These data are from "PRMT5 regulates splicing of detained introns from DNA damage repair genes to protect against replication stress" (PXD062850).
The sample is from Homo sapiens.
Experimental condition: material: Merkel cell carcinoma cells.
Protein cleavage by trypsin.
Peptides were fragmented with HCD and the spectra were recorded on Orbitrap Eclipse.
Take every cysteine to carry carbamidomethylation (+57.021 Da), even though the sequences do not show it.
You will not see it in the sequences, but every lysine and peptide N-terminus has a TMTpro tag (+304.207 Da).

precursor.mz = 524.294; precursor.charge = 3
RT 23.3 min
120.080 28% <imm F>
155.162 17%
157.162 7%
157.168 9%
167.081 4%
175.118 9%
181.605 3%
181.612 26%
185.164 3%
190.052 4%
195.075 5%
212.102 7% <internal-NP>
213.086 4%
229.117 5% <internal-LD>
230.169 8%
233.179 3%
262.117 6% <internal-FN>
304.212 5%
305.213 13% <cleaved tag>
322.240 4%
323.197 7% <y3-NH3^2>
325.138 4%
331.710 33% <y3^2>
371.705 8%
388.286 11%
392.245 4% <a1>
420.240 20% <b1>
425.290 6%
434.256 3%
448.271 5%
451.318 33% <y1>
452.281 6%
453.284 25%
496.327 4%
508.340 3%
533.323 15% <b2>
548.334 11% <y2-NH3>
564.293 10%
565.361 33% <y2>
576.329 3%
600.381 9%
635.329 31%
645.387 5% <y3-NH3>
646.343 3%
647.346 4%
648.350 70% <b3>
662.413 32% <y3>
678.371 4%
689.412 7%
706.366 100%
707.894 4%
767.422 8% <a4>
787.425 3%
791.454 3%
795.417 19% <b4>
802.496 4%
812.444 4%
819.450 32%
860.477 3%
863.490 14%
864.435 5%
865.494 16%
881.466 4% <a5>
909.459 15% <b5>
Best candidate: DLDFNPNK
Chance of being right: 99%
Modifications: only the fixed ones
Chemical formula: C58[13C]14H113N13[15N]4O21
Share of listed intensity explained: 45%
Bonds covered: 7 of 7
Protein: EARP and GARP complex-interacting protein 1 (EIPR1, Q53HC9)
Organism: Homo sapiens
Observed mass: 1569.860 Da